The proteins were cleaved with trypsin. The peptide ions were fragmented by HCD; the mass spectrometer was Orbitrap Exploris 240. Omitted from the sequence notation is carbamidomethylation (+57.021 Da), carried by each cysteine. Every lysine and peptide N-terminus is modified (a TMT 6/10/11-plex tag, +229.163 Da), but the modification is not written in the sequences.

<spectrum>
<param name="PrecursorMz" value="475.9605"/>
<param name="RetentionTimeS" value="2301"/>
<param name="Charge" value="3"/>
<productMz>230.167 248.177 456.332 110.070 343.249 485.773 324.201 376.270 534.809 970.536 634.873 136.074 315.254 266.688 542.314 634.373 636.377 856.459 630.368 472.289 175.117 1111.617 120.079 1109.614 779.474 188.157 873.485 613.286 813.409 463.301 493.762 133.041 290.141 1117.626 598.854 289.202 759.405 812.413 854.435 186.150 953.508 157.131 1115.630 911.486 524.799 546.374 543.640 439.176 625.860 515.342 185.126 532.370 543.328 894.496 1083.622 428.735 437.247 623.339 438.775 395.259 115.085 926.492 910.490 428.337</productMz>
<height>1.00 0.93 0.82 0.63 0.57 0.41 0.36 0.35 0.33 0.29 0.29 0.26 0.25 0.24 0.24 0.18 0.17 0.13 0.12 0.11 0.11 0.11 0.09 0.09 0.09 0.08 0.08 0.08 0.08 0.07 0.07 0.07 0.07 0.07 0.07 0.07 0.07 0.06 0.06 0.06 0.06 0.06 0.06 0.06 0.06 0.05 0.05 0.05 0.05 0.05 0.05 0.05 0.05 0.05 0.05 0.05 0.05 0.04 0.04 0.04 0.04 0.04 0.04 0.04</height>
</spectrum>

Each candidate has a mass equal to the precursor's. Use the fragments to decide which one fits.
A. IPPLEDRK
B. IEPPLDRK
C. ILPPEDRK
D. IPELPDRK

Selected: C, ILPPEDRK.

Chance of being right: 99%
What each peak is:
230.167: intact tag
266.688: y2++
315.254: a1
324.201: y3++
343.249: b1
376.270: y1
428.337: a2
428.735: y5-NH3++
437.247: y5++
439.176: internal-PPED
456.332: b2
485.773: y6++
515.342: y2-NH3
532.370: y2
542.314: y7++
630.368: y3-NH3
759.405: y4-NH3
779.474: b5
856.459: y5-NH3
873.485: y5
894.496: b6
953.508: y6-NH3
970.536: y6
1083.622: y7